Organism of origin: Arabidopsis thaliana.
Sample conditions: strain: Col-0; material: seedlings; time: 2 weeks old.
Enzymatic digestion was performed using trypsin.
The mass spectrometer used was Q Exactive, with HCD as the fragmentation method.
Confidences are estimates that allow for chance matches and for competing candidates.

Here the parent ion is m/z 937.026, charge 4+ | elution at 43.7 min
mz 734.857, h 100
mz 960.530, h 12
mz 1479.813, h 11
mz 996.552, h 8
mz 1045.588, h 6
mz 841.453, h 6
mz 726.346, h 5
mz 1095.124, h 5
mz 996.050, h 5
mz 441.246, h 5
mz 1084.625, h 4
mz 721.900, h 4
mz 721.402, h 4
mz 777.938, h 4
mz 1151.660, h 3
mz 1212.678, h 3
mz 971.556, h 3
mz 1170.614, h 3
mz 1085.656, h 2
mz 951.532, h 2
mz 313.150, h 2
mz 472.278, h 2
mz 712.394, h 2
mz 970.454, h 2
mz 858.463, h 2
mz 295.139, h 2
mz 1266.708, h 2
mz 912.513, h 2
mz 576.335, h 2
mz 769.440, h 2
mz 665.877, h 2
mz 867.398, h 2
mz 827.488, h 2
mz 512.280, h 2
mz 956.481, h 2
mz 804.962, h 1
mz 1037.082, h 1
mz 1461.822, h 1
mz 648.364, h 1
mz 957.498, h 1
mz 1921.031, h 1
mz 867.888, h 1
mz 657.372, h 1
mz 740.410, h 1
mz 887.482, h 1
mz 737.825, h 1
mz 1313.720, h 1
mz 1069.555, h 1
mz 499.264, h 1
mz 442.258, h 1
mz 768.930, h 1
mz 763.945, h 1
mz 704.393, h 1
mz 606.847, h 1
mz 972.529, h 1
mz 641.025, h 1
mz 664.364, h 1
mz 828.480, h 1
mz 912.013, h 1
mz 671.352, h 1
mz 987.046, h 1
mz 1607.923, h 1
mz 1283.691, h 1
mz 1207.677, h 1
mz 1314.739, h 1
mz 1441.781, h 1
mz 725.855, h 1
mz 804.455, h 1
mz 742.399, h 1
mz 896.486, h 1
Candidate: no peptide assigned